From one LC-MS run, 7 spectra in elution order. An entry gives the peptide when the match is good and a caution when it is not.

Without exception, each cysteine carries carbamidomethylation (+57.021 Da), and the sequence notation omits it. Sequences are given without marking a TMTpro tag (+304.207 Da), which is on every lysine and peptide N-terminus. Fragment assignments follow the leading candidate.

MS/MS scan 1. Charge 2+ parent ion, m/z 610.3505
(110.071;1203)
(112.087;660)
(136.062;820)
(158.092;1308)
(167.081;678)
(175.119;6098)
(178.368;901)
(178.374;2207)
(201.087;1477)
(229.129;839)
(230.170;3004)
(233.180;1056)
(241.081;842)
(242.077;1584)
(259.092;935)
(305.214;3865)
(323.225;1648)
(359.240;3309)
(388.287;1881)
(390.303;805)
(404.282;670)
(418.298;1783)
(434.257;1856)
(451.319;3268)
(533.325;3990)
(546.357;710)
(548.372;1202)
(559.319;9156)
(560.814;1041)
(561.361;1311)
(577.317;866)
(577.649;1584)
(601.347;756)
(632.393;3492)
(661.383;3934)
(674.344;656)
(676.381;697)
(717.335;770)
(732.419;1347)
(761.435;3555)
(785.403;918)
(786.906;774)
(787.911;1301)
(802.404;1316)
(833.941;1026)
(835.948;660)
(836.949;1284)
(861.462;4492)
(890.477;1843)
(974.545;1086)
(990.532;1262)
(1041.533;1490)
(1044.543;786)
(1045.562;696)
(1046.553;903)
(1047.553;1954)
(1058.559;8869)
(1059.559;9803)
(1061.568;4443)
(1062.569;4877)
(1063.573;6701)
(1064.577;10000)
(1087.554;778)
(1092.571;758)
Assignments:
m/z 175.119: y1 +R
m/z 359.240: y3 +IA
m/z 559.319: y5 +AE
m/z 674.344: y6 +D
m/z 802.404: y7 +Q
m/z 418.298: b1 +L
m/z 546.357: b2 +Q
m/z 661.383: b3 +D
m/z 732.419: b4 +A
m/z 861.462: b5 +E
m/z 974.545: b6 +I
m/z 158.092: y1-NH3
m/z 229.129: y2-NH3
m/z 390.303: a1
m/z 601.347: prec-H2O^2+
m/z 112.087: imm R-NH3
m/z 305.214: whole tag
Candidate sequences:
1) LQDAEIAR 0.99
Elemental formula: C46[13C]7H91N13[15N]2O17
Bond coverage: 7 of 7
Species: Mus musculus
Neutral mass: 1218.686 Da
Residues whose order the peaks leave open: none

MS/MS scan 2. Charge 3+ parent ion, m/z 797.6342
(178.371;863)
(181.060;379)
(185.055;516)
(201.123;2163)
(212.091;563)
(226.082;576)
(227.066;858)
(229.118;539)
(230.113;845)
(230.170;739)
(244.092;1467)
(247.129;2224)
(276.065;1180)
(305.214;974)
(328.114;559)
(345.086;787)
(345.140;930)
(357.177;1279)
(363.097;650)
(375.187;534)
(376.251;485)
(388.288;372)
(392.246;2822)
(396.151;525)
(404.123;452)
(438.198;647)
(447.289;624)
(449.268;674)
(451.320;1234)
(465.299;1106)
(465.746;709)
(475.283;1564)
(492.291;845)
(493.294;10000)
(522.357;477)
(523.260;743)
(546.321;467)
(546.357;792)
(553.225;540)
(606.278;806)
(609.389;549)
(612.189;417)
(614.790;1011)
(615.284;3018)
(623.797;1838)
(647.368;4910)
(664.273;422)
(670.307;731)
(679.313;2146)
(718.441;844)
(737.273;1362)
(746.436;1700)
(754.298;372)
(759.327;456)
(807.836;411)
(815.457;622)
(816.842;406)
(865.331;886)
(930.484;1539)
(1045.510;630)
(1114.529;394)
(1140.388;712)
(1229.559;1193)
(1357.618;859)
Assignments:
m/z 247.129: y2 +DI
m/z 375.187: y3 +Q
m/z 392.246: b1 +S
m/z 493.294: b2 +T
m/z 647.368: b4 +PG
m/z 746.436: b5 +V
m/z 229.118: y2-H2O
m/z 357.177: y3-H2O
m/z 475.283: b2-H2O
m/z 815.457: b6-H3PO4
m/z 930.484: b7-H3PO4
m/z 1045.510: b8-H3PO4
m/z 465.299: a2
m/z 718.441: a5
m/z 230.113: int(TQ)
m/z 244.092: int(DQ)
m/z 276.065: int(CD)
m/z 345.086: int(CDS-H2O)
m/z 345.140: int(TQD)
m/z 363.097: int(CDS)
m/z 404.123: int(DQC)
m/z 305.214: whole tag
Candidate sequences:
1) STPGVS[+79.9663]DDS[+79.9663]DQCDSTQDI 0.85
2) STPGVS[+79.9663]DDSDQCDS[+79.9663]TQDI 0.10
Too few site-determining ions to place the modification firmly.
Elemental formula: C81[13C]7H142N22[15N]2O47P2S
Bond coverage: 6 of 17
Species: Mus musculus
Neutral mass: 2389.881 Da
Residues whose order the peaks leave open: P3-G4, S6-T15, D17-I18

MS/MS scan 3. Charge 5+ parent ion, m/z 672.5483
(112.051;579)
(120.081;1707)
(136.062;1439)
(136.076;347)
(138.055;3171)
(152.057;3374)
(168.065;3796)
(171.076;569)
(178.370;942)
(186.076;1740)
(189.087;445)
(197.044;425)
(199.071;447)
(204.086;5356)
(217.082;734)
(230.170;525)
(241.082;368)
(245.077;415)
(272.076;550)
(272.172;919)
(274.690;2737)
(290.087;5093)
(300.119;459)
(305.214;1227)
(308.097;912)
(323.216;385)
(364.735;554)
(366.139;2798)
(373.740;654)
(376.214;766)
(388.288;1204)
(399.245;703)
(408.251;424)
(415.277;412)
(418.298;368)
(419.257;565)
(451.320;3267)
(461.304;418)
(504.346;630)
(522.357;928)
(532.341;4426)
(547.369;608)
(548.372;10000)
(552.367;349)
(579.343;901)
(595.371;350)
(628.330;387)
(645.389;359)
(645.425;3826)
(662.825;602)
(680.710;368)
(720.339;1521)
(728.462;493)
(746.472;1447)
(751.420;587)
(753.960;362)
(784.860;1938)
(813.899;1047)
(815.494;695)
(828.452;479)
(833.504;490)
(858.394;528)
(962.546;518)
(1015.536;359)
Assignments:
m/z 451.320: y1 +K
m/z 548.372: y2 +P
m/z 274.690: y2^2+
m/z 753.960: y8^2+
m/z 419.257: b2 +GG
m/z 532.341: b3 +L
m/z 645.425: b4 +L
m/z 746.472: b5 +T
m/z 833.504: b6 +S
m/z 962.546: b7 +E
m/z 828.452: y9-H2O^2+
m/z 728.462: b5-H2O
m/z 815.494: b6-H2O
m/z 504.346: a3
m/z 645.389: int(PKD)
m/z 120.081: imm F
m/z 305.214: whole tag
Candidate sequences:
1) GGLLTSEEDSGFSTS[+79.9663]PKDNSLPK 0.40
2) GGLLTSEEDSGFSTSPKDNS[+79.9663]LPK 0.20
3) GGLLTSEEDS[+79.9663]GFSTSPKDNSLPK 0.10
4) GGLLTSEEDSGFS[+79.9663]TSPKDNSLPK 0.10
Too few site-determining ions to place the modification firmly.
Neutral mass: 3357.705 Da

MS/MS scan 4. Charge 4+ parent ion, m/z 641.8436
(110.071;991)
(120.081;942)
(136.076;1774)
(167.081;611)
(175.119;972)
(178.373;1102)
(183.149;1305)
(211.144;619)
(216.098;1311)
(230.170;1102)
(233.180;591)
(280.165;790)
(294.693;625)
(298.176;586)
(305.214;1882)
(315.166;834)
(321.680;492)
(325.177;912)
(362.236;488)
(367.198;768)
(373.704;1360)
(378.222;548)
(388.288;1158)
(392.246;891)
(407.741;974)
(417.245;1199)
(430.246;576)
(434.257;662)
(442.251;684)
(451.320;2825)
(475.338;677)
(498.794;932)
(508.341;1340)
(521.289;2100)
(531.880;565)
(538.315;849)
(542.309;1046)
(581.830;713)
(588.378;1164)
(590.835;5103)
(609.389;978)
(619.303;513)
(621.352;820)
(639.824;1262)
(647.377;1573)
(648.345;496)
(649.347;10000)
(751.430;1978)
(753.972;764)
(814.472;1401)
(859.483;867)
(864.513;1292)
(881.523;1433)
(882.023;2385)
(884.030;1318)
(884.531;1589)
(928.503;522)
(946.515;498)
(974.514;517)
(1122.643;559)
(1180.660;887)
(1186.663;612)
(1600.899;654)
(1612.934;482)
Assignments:
m/z 451.320: y1 +K
m/z 588.378: y2 +H
m/z 294.693: y2^2+
m/z 814.472: y4 +PE
m/z 407.741: y4^2+
m/z 639.824: y8^2+
m/z 392.246: b1 +S
m/z 521.289: b2 +E
m/z 649.347: b3 +Q
m/z 859.483: b5 +PL
m/z 946.515: b6 +S
m/z 442.251: y5-H3PO4^2+
m/z 498.794: y6-H3PO4^2+
m/z 542.309: y7-H3PO4^2+
m/z 1180.660: y8-H3PO4
m/z 590.835: y8-H3PO4^2+
m/z 647.377: y9-H3PO4^2+
m/z 928.503: b6-H2O
m/z 621.352: a3
m/z 183.149: int(PL-CO)
m/z 211.144: int(PL)
m/z 216.098: int(SQ)
m/z 280.165: int(PLS-H2O)
m/z 298.176: int(PLS)
m/z 315.166: int(SQV)
m/z 110.071: imm H
m/z 305.214: whole tag
Candidate sequences:
1) SEQPLSQVLPSLS[+79.9663]PEHK 0.99
Elemental formula: C98[13C]14H185N24[15N]4O37P
Bond coverage: 9 of 16
Species: Mus musculus
Neutral mass: 2563.345 Da
Residues whose order the peaks leave open: P4-L5, Q7-L9, P10-S13, P14-E15

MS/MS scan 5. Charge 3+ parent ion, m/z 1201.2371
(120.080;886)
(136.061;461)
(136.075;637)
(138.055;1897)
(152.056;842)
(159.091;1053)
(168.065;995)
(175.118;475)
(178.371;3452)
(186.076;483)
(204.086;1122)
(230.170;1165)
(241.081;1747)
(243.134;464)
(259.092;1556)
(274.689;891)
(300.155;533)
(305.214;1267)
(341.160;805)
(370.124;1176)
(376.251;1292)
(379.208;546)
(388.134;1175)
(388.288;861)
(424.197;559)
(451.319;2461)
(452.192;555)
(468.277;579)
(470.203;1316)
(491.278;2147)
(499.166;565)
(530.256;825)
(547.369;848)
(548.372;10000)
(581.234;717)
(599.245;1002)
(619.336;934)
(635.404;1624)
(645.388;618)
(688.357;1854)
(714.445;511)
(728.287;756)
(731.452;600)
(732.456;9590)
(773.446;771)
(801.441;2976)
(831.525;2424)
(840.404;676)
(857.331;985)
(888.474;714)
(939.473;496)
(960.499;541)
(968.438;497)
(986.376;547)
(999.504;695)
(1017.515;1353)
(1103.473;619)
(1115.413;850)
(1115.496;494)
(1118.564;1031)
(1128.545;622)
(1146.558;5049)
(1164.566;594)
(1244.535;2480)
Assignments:
m/z 451.319: y1 +K
m/z 548.372: y2 +P
m/z 274.689: y2^2+
m/z 635.404: y3 +S
m/z 732.456: y4 +P
m/z 831.525: y5 +V
m/z 376.251: b1 +A
m/z 491.278: b2 +D
m/z 619.336: b3 +Q
m/z 1115.496: b7
m/z 1244.535: b8 +E
m/z 714.445: y4-H2O
m/z 688.357: b4-H3PO4
m/z 801.441: b5-H3PO4
m/z 888.474: b6-H3PO4
m/z 968.438: b6-H2O
m/z 1017.515: b7-H3PO4
m/z 1146.558: b8-H3PO4
m/z 241.081: int(EE-H2O)
m/z 243.134: int(EL)
m/z 259.092: int(EE)
m/z 300.155: int(LEG)
m/z 341.160: int(PGW)
m/z 370.124: int(EEE-H2O)
m/z 388.134: int(EEE)
m/z 470.203: int(EPGW)
m/z 599.245: int(PGWEE)
m/z 728.287: int(PGWEEE)
m/z 159.091: imm W
m/z 305.214: whole tag
Candidate sequences:
1) ADQS[+79.9663]ISEEPGWEEEEEELEGIVPSPK 0.95
Elemental formula: C141[13C]14H240N31[15N]4O60P
Bond coverage: 10 of 25
Species: Mus musculus
Neutral mass: 3600.689 Da
Residues whose order the peaks leave open: S4-E7, P9-I21

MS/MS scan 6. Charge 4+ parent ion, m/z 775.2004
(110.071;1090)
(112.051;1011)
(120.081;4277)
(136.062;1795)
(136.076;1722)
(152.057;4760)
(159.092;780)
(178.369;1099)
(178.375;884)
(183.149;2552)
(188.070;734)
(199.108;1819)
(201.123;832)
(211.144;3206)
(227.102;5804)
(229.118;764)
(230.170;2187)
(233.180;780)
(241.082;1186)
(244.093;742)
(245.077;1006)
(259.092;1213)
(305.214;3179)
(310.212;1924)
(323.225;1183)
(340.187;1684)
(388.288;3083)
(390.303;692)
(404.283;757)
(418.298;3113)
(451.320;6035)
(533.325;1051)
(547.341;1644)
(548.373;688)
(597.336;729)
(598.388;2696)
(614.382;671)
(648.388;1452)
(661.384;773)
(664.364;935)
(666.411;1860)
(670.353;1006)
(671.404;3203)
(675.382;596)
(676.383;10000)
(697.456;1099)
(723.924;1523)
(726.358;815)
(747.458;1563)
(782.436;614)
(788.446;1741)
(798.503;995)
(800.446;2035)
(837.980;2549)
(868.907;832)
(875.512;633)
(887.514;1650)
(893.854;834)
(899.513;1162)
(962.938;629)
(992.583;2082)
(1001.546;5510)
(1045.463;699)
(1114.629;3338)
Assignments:
m/z 451.320: y1 +K
m/z 614.382: y2 +Y
m/z 671.404: y3 +G
m/z 800.446: y4 +E
m/z 899.513: y5 +V
m/z 666.411: y6^2+ +K
m/z 723.924: y7^2+ +D
m/z 788.446: y8^2+ +E
m/z 837.980: y9^2+ +V
m/z 887.514: y10^2+ +V
m/z 992.583: y12^2+ +PL
m/z 418.298: b1 +I
m/z 547.341: b2 +E
m/z 676.383: b3 +E
m/z 1001.546: b6 +VPE
m/z 1114.629: b7 +L
m/z 782.436: y4-H2O
m/z 390.303: a1
m/z 648.388: a3
m/z 183.149: int(LP-CO)
m/z 199.108: int(PE-CO)
m/z 201.123: int(EV-CO)
m/z 211.144: int(LP)
m/z 227.102: int(PE)
m/z 229.118: int(EV)
m/z 241.082: int(EE-H2O)
m/z 245.077: int(ED)
m/z 259.092: int(EE)
m/z 310.212: int(PLV)
m/z 340.187: int(PEL)
m/z 136.076: imm Y
m/z 305.214: whole tag
Candidate sequences:
1) IEEVPELPLVVEDKVEGYK 0.99
Elemental formula: C124[13C]21H236N24[15N]6O42
Bond coverage: 15 of 18
Species: Mus musculus
Neutral mass: 3096.772 Da
Residues whose order the peaks leave open: V4-E6, P8-L9

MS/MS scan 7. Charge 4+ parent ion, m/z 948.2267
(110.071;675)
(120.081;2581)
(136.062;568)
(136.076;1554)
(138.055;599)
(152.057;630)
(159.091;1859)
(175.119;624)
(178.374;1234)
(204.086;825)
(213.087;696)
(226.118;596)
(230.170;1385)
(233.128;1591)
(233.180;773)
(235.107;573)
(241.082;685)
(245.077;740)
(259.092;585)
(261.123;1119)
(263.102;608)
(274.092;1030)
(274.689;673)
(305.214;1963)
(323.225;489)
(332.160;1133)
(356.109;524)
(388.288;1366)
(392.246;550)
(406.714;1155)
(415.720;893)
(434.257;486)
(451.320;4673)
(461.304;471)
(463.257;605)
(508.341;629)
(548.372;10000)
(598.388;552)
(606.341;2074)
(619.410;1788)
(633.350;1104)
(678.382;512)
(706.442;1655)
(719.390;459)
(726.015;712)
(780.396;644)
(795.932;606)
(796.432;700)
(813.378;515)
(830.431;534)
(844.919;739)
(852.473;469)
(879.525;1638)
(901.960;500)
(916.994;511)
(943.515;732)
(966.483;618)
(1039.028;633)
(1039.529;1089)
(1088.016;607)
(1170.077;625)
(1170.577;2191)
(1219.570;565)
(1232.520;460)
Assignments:
m/z 451.320: y1 +K
m/z 548.372: y2 +P
m/z 274.689: y2^2+
m/z 619.410: y3 +A
m/z 879.525: y5 +PY
m/z 392.246: b1 +S
m/z 606.341: b3 +VD
m/z 830.431: b5 +HS
m/z 415.720: b5^2+
m/z 943.515: b6 +I
m/z 780.396: b11^2+
m/z 844.919: b12^2+ +E
m/z 1088.016: b16^2+
m/z 406.714: b5-H2O^2+
m/z 463.257: b6-H2O^2+
m/z 633.350: b9-H3PO4^2+
m/z 795.932: b12-H3PO4^2+
m/z 852.473: b13-H3PO4^2+
m/z 916.994: b14-H3PO4^2+
m/z 1039.028: b16-H3PO4^2+
m/z 1170.077: b18-H3PO4^2+
m/z 213.087: int(DP)
m/z 233.128: int(PY-CO)
m/z 235.107: int(YA)
m/z 241.082: int(EE-H2O)
m/z 245.077: int(ED)
m/z 259.092: int(EE)
m/z 261.123: int(PY)
m/z 263.102: int(DF)
m/z 332.160: int(PYA)
m/z 110.071: imm H
m/z 120.081: imm F
m/z 136.076: imm Y
m/z 305.214: whole tag
m/z 796.432: b12-H3PO4^2+ isotope
m/z 1039.529: b16-H3PO4^2+ isotope
Candidate sequences:
1) SVDHSIPRS[+79.9663]PVELEEDFDVIFDPYAPK 0.95
Elemental formula: C157[13C]14H260N35[15N]4O55P
Bond coverage: 11 of 26
Species: Mus musculus
Neutral mass: 3788.878 Da
Residues whose order the peaks leave open: V2-D3, H4-S5, P7-V11, L13-D16, F17-D22, P23-Y24

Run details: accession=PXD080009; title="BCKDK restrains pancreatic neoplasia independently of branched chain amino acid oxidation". Material from Mus musculus was analysed. Mouse pancreas tissue from a KRAS G12D PanIN model was analysed to study the role of BCKDK and BCKDH complex loss in pancreatic neoplasia. Phosphopeptides were enriched and quantified with TMT 16-plex labelling. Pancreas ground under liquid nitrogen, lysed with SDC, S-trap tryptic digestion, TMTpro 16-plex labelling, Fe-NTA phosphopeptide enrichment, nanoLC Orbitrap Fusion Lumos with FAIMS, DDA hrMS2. Proteins were digested with trypsin. Peptides were fragmented with HCD and the spectra were recorded on Orbitrap Fusion Lumos.